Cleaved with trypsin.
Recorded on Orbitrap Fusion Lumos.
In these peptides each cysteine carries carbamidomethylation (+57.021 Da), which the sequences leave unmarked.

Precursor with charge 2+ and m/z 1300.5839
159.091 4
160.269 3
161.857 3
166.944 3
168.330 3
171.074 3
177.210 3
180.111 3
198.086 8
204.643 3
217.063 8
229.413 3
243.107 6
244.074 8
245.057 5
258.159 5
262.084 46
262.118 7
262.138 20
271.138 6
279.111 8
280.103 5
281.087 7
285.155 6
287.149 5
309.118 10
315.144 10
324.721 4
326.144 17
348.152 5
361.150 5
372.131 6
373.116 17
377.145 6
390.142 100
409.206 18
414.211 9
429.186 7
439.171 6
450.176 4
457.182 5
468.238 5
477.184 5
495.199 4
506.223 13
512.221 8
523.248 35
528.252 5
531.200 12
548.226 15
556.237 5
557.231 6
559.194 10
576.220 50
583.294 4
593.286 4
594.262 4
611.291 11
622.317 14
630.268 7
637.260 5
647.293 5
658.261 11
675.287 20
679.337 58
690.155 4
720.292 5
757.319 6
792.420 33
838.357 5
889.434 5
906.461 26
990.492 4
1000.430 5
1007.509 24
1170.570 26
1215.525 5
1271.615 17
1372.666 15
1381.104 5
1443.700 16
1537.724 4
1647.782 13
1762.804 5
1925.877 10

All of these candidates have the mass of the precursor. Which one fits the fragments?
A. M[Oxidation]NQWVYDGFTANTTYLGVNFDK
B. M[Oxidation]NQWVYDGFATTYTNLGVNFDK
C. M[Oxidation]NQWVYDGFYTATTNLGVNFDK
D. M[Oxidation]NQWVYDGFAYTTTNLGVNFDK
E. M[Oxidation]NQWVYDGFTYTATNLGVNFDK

It's B: M[Oxidation]NQWVYDGFATTYTNLGVNFDK. Series b and y, matched ions: 16 for A, 20 for B, 17 for C, 18 for D and 17 for E.

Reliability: secure
Peaks accounted for:
mz,ion
262.138,y2
409.206,y3
523.248,y4
622.317,y5
679.337,y6
792.420,y7
906.461,y8
1007.509,y9
1170.570,y10
1271.615,y11
1372.666,y12
1443.700,y13
1647.782,y15
1762.804,y16
1925.877,y17
262.084,b2
390.142,b3
576.220,b4
675.287,b5
838.357,b6
506.223,y4-NH3
889.434,y8-NH3
990.492,y9-NH3
198.086,b2-CH4SO
244.074,b2-H2O
245.057,b2-NH3
326.144,b3-CH4SO
372.131,b3-H2O
373.116,b3-NH3
512.221,b4-CH4SO
559.194,b4-NH3
611.291,b5-CH4SO
658.261,b5-NH3
548.226,a4
647.293,a5
243.107,internal NQ
262.118,internal NF
271.138,internal GVN
285.155,internal NLG
287.149,internal QW-CO
315.144,internal QW
377.145,internal NFD
414.211,internal QWV
429.186,internal NQW
528.252,internal NQWV
159.091,immonium W